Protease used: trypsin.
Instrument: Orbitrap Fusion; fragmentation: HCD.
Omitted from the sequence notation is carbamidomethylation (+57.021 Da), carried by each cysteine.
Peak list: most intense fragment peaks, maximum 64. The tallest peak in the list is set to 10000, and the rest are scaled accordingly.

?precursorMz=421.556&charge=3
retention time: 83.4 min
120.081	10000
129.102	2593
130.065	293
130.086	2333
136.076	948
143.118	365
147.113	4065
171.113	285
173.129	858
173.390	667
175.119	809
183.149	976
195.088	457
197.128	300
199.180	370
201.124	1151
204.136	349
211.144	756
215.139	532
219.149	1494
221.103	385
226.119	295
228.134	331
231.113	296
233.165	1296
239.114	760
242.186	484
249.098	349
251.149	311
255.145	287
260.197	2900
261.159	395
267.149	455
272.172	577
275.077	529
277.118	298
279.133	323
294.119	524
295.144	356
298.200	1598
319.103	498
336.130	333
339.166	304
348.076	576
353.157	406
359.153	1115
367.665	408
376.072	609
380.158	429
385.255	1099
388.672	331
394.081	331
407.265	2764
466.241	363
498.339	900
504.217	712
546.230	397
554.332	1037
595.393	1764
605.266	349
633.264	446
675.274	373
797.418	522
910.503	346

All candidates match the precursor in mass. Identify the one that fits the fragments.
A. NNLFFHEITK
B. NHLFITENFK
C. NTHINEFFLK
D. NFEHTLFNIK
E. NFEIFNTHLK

C. Matched b and y ions per candidate: 1 for A, 1 for B, 9 for C, 3 for D and 2 for E.

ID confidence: confident, 99%
Matched peaks:
147.11 y1 +K
260.20 y2 +L
407.27 y3 +F
204.14 y3^2+
554.33 y4 +F
797.42 y6 +NE
910.50 y7 +I
353.16 b3 +NTH
466.24 b4 +I
129.10 y1-18
130.09 y1-17
242.19 y2-18
336.13 b3-17
221.10 internal-TH-18
228.13 internal-IN
233.17 internal-FL-28
239.11 internal-TH
251.15 internal-HI
261.16 internal-FL
267.15 internal-FF-28
277.12 internal-EF
295.14 internal-FF
120.08 imm F